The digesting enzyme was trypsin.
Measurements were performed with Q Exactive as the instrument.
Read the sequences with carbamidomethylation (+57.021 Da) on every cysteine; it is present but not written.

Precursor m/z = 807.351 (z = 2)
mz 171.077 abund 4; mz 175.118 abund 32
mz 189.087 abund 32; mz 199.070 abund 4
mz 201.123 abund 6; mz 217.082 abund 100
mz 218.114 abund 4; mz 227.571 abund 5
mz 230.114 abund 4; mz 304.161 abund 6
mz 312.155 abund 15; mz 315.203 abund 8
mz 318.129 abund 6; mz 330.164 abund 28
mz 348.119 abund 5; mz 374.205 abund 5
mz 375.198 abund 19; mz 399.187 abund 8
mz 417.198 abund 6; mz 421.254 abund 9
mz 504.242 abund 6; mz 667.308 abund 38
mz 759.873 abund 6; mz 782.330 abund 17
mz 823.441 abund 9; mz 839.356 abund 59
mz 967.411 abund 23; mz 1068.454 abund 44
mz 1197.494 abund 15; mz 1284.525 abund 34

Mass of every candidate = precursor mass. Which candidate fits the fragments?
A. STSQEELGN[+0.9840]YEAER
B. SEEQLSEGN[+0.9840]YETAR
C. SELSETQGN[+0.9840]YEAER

C

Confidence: 99%
Assigned peaks: 175.118 y1; 189.087 a2; 199.070 b2-H2O; 201.123 internal LS; 217.082 b2; 230.114 internal TQ; 304.161 y2; 312.155 b3-H2O; 318.129 internal SET; 330.164 b3; 375.198 y3; 399.187 b4-H2O; 417.198 b4; 504.242 y4; 667.308 y5; 782.330 y6; 839.356 y7; 967.411 y8; 1068.454 y9; 1197.494 y10; 1284.525 y11